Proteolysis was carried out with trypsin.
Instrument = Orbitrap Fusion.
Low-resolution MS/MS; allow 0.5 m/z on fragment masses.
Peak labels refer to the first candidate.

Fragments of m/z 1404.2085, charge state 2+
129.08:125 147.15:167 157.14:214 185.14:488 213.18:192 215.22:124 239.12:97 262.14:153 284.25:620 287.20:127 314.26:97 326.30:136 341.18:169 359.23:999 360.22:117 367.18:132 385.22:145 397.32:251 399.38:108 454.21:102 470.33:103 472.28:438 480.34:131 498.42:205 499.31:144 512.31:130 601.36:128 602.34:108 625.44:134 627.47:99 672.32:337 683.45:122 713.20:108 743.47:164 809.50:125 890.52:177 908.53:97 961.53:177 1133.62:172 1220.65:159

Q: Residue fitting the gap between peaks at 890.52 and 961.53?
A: A difference of 71.01 is observed; it matches alanine (A), residue mass 71.04.

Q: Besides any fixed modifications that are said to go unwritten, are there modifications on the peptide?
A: The answer is no.

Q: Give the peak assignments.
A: 147.15 [y1] | 262.14 [y2] | 359.23 [y3] | 472.28 [y4] | 601.36 [y5] | 672.32 [y6] | 743.47 [y7] | 890.52 [y8] | 961.53 [y9] | 1133.62 [y11] | 1220.65 [y12] | 185.14 [b2] | 284.25 [b3] | 397.32 [b4] | 498.42 [b5] | 683.45 [b7] | 129.08 [y1-H2O] | 341.18 [y3-H2O] | 454.21 [y4-H2O] | 480.34 [b5-H2O] | 809.50 [b9-H2O] | 908.53 [b10-H2O] | 157.14 [a2] | 470.33 [a5] | 360.22 [y3+i]

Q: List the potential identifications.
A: AIVLTGQGSVFSAGADLSGDAFAAELPDK (confidence 0.99)